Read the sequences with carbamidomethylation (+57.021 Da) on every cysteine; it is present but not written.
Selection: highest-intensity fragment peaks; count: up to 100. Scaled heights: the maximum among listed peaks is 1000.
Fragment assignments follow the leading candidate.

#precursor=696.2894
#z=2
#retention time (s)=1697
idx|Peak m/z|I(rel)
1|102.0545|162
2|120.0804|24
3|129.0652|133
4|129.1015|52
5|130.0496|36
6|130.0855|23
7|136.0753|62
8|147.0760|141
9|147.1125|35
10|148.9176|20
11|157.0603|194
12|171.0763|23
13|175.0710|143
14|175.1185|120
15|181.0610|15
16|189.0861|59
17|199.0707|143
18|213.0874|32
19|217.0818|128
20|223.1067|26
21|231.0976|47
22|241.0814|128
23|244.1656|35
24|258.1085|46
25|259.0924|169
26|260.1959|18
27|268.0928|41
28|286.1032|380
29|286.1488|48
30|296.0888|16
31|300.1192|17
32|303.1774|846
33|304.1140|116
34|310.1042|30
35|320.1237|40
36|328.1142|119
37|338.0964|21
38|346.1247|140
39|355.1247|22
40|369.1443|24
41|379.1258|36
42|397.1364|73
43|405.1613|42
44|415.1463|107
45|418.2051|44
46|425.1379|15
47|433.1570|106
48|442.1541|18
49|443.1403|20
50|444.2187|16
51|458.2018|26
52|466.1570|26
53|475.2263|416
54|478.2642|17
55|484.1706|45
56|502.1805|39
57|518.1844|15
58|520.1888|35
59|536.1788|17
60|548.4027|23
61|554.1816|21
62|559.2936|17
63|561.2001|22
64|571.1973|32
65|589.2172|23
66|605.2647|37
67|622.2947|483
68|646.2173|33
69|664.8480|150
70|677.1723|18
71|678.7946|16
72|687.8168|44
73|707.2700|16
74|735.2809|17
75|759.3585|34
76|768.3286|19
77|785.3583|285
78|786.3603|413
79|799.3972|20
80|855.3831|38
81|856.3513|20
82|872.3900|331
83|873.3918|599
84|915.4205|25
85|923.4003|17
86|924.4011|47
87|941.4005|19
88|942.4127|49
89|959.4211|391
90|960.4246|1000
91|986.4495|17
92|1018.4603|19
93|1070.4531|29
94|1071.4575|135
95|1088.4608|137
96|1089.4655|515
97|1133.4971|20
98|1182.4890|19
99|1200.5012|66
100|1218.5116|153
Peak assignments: {"175.12": "y1", "303.18": "y2", "418.21": "y3", "475.23": "y4", "622.29": "y5", "785.36": "y6", "872.39": "y7", "959.42": "y8", "1088.46": "y9", "175.07": "b2", "304.11": "b3", "433.16": "b4", "520.19": "b5", "286.15": "y2-NH3", "458.20": "y4-NH3", "605.26": "y5-NH3", "768.33": "y6-NH3", "1070.45": "y9-H2O", "157.06": "b2-H2O", "286.10": "b3-H2O", "415.15": "b4-H2O", "502.18": "b5-H2O", "147.08": "a2", "405.16": "a4", "189.09": "int SE-CO", "199.07": "int SE-H2O", "217.08": "int SE", "231.10": "int EE-CO", "241.08": "int EE-H2O", "259.09": "int EE", "320.12": "int FGD", "328.11": "int SEE-H2O", "346.12": "int SEE", "102.05": "immonium E", "120.08": "immonium F", "136.08": "immonium Y"}
Top hit: SSEESSYFGDQR (confidence 99%)
Elemental formula: C57H82N16O25 | Bonds covered: 10 of 11 | Taxon: Pisum sativum | Precursor neutral mass: 1390.564 Da

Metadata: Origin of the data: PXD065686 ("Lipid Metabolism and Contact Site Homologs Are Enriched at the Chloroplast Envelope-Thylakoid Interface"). This one is from Lathyrus oleraceus. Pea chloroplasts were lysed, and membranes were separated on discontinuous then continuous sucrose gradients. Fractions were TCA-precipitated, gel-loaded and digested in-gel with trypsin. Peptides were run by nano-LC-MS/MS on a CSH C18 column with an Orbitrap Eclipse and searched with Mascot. The sample: material: chloroplast membrane fraction; extract: sucrose gradient membrane fraction, in-gel tryptic digest. Cleaved with trypsin. Instrument used: Orbitrap Eclipse.